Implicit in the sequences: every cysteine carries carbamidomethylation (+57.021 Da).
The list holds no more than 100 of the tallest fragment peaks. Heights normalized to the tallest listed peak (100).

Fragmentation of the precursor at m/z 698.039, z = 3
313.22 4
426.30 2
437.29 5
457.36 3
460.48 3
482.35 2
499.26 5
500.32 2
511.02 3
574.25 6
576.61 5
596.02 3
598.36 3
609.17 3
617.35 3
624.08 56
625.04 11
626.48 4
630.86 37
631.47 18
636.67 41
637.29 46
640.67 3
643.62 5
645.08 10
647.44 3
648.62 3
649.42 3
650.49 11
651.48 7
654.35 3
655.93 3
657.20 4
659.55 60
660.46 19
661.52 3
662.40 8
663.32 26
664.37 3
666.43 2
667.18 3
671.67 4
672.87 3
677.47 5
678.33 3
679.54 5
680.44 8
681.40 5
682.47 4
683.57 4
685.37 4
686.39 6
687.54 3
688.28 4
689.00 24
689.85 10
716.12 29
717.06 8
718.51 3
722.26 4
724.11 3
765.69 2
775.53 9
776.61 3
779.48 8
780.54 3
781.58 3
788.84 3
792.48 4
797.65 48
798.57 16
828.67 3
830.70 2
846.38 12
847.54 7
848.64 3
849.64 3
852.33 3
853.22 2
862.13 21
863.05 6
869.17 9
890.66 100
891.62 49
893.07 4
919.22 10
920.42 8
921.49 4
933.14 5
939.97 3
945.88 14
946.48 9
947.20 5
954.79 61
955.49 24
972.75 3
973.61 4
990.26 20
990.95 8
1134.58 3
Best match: LAQGEYIAPEKIENVYVR (very strong)
Calculated monoisotopic mass: 2091.1001 Da; Explained intensity: 47%; Bonds covered: 11 of 17; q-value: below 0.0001; Measured neutral mass: 2091.095 Da; Stretches of unproven order: P9-I12, N14-V15, Y16-R18
Fragment assignments: {"890.66": "y15(2+)", "954.79": "y16(2+)", "659.55": "y11(2+)", "624.08": "y10(2+)", "797.65": "y13(2+)", "636.67": "y16(3+)", "716.12": "y12(2+)", "862.13": "y14(2+)", "990.26": "y17(2+)", "846.38": "b8", "650.49": "y5", "775.53": "b7", "779.48": "y6", "662.40": "b6", "847.54": "b8 M+1", "437.29": "y3", "499.26": "b5", "313.22": "b3", "780.54": "y6 M+1", "776.61": "b7 M+1"}

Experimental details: The biological material was derived from Magallana gigas. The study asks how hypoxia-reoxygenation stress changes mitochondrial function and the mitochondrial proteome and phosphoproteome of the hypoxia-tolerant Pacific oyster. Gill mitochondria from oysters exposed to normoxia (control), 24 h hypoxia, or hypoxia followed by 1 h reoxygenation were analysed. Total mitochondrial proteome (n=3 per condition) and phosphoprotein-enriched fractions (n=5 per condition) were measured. The sample: material: gill mitochondria; extract: phosphoprotein-enriched mitochondrial proteins. Peptides were generated by digestion with trypsin. Fragmentation technique: CID. Low-resolution MS/MS; allow 0.5 m/z on fragment masses.